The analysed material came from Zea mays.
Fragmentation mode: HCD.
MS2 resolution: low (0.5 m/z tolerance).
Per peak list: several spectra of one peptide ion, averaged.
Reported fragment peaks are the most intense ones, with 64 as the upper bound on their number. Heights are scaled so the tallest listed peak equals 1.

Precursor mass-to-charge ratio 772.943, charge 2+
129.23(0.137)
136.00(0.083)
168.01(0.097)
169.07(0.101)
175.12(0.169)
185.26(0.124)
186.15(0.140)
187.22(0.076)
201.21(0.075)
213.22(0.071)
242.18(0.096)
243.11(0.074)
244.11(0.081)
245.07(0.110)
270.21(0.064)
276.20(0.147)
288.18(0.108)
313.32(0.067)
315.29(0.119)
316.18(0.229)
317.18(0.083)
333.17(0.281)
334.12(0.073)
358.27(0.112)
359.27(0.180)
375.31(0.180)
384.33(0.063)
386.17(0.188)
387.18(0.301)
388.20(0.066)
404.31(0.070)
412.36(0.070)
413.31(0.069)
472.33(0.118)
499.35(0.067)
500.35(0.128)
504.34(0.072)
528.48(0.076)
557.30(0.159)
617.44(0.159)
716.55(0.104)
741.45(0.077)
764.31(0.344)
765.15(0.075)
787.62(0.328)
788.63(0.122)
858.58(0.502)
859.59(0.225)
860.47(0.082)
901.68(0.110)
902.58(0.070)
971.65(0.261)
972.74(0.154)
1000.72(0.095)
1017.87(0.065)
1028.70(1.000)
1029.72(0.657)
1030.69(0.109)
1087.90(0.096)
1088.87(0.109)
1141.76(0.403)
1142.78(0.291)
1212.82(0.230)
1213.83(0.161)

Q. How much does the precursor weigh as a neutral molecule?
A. The value is 1543.871 Da, the product of (m/z − 1.00728) and 2.

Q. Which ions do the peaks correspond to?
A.
ion	m/z
y1 +R	175.12
y2 +I	288.18
y3 +S	375.31
y4 +E	504.34
y5 +L	617.44
y6 +V	716.55
y7 +A	787.62
y8 +A	858.58
y9 +L	971.65
y10 +G	1028.70
y11 +L	1141.76
y12 +A	1212.82
b2 +QG	186.15
b3 +F	333.17
b4 +A	404.31
y2-H2O	270.21
y3-NH3	358.27
b2-NH3	169.07
b3-H2O	315.29
b3-NH3	316.18
b4-H2O	386.17
b4-NH3	387.18
b5-H2O	499.35
b5-NH3	500.35
b6-NH3	557.30
b8-NH3	741.45
parent-H2O++	764.31
b4-NH3 isotope	388.20
y7 isotope	788.63
y8 isotope	859.59
y9 isotope	972.74
y10 isotope	1029.72
y11 isotope	1142.78
y12 isotope	1213.83

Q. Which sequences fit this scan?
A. QGFALGLAAVLESIR (99%)

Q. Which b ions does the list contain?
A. b2, b3 and b4.